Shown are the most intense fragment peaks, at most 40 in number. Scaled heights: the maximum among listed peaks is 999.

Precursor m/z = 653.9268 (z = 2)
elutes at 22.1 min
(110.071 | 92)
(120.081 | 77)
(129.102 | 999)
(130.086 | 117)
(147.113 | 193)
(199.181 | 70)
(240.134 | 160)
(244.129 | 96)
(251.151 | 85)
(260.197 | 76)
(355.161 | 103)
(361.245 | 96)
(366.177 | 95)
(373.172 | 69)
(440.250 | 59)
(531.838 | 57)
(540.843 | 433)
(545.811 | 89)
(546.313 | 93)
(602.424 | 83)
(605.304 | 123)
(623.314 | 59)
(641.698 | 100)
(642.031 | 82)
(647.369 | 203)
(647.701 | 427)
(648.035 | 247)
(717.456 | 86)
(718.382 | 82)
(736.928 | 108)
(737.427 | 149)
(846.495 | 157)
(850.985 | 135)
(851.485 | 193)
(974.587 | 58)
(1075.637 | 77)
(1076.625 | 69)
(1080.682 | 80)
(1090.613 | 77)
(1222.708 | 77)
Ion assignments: 129.102 -> y1-H2O; 130.086 -> y1-NH3; 147.113 -> y1; 199.181 -> a2; 531.838 -> y10-H2O++; 540.843 -> y10++; 1080.682 -> y10
Peptide call: LLPALLEKKPGK (0.45); ILPALLEKKPGK (0.15); anything else (0.40)
Observed mass: 1305.839 Da
Likely interfering peptide: EKDIHLFTKEDLKTLK, 3+, precursor 653.37. Ions: 260.197 -> y2; 361.245 -> y3; 373.172 -> b3; 602.424 -> y5; 623.314 -> b5; 846.495 -> y7; 974.587 -> y8; 1075.637 -> y9; 1222.708 -> y10

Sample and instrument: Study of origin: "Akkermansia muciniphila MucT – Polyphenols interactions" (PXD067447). Sample organism: Akkermansia muciniphila ATCC BAA-835. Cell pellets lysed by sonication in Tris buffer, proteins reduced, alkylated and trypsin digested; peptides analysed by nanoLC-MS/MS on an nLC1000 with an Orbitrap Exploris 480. Enzyme: trypsin. Fragmentation: HCD; instrument: Orbitrap Exploris 480.